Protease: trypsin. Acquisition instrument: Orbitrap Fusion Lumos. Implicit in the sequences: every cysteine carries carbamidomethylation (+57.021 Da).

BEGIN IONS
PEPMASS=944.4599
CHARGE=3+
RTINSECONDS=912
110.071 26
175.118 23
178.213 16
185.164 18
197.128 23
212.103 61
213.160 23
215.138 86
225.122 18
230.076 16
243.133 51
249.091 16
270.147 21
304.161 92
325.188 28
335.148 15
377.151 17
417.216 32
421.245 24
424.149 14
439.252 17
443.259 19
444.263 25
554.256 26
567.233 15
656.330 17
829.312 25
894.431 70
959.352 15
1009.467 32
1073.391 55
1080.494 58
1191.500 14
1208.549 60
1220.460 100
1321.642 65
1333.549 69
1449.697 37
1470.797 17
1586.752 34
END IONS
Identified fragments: Imm-H at 110.071 | y1 at 175.118 | int. LV-CO at 185.164 | int. LV at 213.160 | a2 at 215.138 | b2-H2O at 225.122 | b2 at 243.133 | int. TM(+15.99) at 249.091 | y2 at 304.161 | int. TM(+15.99)Q at 377.151 | b4-H2O at 439.252 | int. DWHQ at 567.233 | y7 at 894.431 | y8 at 1009.467 | y9 at 1080.494 | y10 at 1208.549 | y11 at 1321.642 | y12 at 1449.697 | y13 at 1586.752
Peptide call: ELLTM(+15.99)QLVDWHQLQADSFIQDER
Posterior probability: 90%
Modified residues: oxidation on M5
Molecular formula: C124H191N33O41S
Monoisotopic mass: 2830.3596 Da
Bond coverage: 10 of 22
Precursor neutral mass: 2830.358 Da